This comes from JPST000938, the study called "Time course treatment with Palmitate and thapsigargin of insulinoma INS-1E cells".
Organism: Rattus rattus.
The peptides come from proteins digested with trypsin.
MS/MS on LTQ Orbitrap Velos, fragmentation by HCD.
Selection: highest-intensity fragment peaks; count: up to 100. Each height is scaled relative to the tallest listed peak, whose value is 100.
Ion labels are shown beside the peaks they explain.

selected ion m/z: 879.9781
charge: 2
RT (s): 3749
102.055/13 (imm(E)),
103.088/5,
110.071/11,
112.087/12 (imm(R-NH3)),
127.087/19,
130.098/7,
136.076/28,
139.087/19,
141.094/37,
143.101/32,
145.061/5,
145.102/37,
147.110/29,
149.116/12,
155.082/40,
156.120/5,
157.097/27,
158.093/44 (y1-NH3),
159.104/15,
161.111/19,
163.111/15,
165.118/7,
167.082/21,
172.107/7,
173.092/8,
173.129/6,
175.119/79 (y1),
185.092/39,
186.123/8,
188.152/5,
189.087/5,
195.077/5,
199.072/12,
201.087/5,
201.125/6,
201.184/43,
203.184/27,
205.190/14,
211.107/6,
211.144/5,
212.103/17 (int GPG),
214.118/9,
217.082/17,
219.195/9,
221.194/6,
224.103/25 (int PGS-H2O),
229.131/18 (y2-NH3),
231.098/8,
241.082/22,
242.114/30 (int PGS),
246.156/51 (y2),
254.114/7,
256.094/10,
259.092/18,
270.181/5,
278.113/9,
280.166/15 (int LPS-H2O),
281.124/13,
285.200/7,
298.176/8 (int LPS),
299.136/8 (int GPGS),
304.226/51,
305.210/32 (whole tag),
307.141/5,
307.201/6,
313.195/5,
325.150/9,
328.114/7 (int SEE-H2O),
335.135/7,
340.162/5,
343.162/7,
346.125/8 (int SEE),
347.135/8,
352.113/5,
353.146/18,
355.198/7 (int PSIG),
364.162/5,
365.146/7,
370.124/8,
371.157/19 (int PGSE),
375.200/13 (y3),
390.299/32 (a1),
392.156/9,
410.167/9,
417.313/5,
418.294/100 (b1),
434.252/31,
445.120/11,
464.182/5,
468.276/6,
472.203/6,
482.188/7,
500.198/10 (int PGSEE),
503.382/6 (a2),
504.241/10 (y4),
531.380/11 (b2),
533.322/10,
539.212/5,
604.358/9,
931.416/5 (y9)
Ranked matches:
  [iTRAQ8plex]-LLPSIGPGSEEEAR, 99%
Mods: an iTRAQ 8-plex tag on the N-terminus | Elemental formula: C69[13C]7H127N20[15N]O26 | Calculated monoisotopic mass: 1757.9466 Da | Intensity explained: 37% | Neutral mass: 1757.942 Da | Order not shown by the fragments: P3-I5, G6-E10